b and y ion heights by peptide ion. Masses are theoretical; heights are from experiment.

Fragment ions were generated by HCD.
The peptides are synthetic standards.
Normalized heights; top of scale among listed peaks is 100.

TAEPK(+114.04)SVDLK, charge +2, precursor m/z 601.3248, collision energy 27
147.113; 8 y1
173.092; 44 b2
260.197; 31 y2
302.135; 22 b3
375.224; 4 y3
402.235; 2 y6++
450.761; 83 y7++
474.292; 3 y4
515.282; 12 y8++
550.801; 5 y9++
561.324; 12 y5
641.325; 26 b5
803.462; 4 y6
827.426; 1 b7
900.515; 100 y7
942.453; 6 b8
1029.557; 24 y8
1055.537; 2 b9
1100.595; 1 y9

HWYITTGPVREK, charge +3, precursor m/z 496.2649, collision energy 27
147.113; 7 y1
276.155; 2 y2
300.650; 4 b4++
314.692; 69 y5++
324.146; 50 b2
343.203; 82 y6++
351.174; 10 b5++
393.727; 50 y7++
430.208; 1 b7++
432.257; 10 y3
444.251; 24 y8++
487.209; 63 b3
500.793; 10 y9++
531.325; 15 y4
582.325; 42 y10++
600.293; 73 b4
606.320; 2 b10++
628.378; 89 y5
670.841; 11 b11++
675.364; 52 y11++
685.399; 100 y6
701.341; 20 b5
786.447; 59 y7
802.388; 4 b6
859.410; 7 b7
887.495; 19 y8
1000.579; 5 y9
1163.642; 1 y10

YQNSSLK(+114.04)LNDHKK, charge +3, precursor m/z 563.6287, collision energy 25
147.113; 2 y1
275.208; 1 y2
292.129; 24 b2
406.172; 2 b3
412.267; 3 y3
498.783; 1 y7++
527.294; 1 y4
555.325; 1 y8++
598.841; 5 y9++
641.337; 3 y5
642.357; 11 y10++
699.378; 100 y11++
754.421; 6 y6
763.408; 15 y12++
771.887; 2 b12++
996.559; 1 y7

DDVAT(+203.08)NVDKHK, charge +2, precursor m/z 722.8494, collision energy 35
147.113; 17 y1
231.061; 57 b2
284.172; 88 y2
330.130; 88 b3
401.167; 35 b4
412.267; 100 y3
527.294; 63 y4
558.288; 9 y8++
626.362; 32 y5
740.405; 44 y6

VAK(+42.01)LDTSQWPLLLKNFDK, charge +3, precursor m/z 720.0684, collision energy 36
147.113; 12 y1
171.113; 23 b2
262.140; 15 y2
341.218; 98 b3
409.208; 12 y3
439.261; 3 y7++
454.302; 7 b4
495.803; 2 y8++
523.251; 40 y4
544.329; 16 y9++
569.329; 6 b5
637.369; 6 y10++
651.346; 44 y5
670.377; 4 b6
757.409; 1 b7
764.430; 36 y6
795.438; 2 y13++
852.951; 2 y14++
877.514; 29 y7
885.468; 3 b8
909.493; 4 y15++
990.598; 14 y8
1087.651; 100 y9
1273.730; 17 y10
1488.821; 1 y12

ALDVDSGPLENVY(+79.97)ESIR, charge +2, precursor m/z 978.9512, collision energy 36
175.119; 26 y1
185.128; 43 b2
288.203; 10 y2
300.155; 100 b3
375.235; 27 y3
399.224; 4 b4
504.278; 13 y4
514.251; 4 b5
650.303; 9 y10++
747.307; 37 y5
846.376; 25 y6
960.419; 57 y7
1089.461; 28 y8
1202.545; 11 y9
1299.598; 46 y10
1356.620; 27 y11
1443.652; 26 y12
1558.678; 13 y13

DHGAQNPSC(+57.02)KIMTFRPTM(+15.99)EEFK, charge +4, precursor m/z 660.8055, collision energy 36
147.113; 46 y1
253.093; 100 b2
294.181; 49 y2
310.115; 18 b3
312.130; 4 b6++
360.657; 2 b7++
381.152; 13 b4
404.173; 2 b8++
423.224; 5 y3
509.210; 19 b5
552.266; 2 y4
600.790; 2 y9++
604.777; 2 b11++
611.961; 2 y14+++
623.253; 39 b6
651.313; 5 y10++
673.323; 7 y16+++
711.337; 2 y17+++
716.834; 15 y11++
773.376; 13 y12++
796.710; 3 y20+++
807.338; 3 b8
837.423; 5 y13++
897.402; 3 y7
917.438; 5 y14++
960.954; 3 y15++
967.369; 2 b9
1009.481; 6 y16++

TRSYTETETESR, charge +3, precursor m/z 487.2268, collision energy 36
175.119; 18 y1
258.156; 9 b2
262.151; 62 y2
305.153; 3 b5++
345.188; 13 b3
391.194; 29 y3
420.198; 1 b7++
492.241; 100 y4
508.251; 34 b4
609.299; 34 b5
621.284; 42 y5
722.332; 36 y6
738.342; 49 b6
839.389; 9 b7
851.374; 4 y7
968.432; 3 b8